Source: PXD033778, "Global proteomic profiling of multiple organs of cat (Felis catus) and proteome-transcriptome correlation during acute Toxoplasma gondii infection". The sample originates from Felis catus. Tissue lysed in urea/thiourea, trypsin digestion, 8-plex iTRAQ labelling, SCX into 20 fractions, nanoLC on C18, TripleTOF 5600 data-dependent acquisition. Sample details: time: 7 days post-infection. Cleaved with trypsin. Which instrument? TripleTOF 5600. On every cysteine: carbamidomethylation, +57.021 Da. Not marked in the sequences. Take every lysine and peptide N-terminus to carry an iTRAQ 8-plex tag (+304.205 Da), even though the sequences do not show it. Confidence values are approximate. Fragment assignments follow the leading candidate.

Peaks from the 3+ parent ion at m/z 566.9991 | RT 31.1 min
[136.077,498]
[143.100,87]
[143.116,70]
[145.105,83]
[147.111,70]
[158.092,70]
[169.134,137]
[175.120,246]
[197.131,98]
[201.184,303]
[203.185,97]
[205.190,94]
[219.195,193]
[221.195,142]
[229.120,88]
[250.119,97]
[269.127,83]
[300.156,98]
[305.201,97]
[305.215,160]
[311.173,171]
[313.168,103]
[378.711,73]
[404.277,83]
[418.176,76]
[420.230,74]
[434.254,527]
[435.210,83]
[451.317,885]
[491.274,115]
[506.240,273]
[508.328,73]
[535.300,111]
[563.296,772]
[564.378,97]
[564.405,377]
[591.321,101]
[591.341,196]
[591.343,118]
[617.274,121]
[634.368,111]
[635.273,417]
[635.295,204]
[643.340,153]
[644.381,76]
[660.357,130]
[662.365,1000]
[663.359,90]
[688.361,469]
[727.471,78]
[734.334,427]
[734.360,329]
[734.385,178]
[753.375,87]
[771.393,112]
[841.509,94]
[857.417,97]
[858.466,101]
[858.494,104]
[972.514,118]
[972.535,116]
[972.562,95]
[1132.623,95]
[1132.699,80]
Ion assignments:
* 451.317 = y1
* 564.405 = y2
* 727.471 = y3
* 841.509 = y4
* 434.254 = b1
* 563.296 = b2
* 662.365 = b3
* 858.494 = b5
* 972.535 = b6
* 535.300 = a2
* 634.368 = a3
* 311.173 = int PVN
* 136.077 = imm Y
* 305.215 = cleaved tag
What it could be:
  EEVPVNYLK (very strong)
PTMs: only the fixed ones | Formula: C64[13C]14H127N17[15N]2O22 | Theoretical neutral mass: 1697.9813 Da | Matched intensity: 42% | Bonds covered: 7 of 8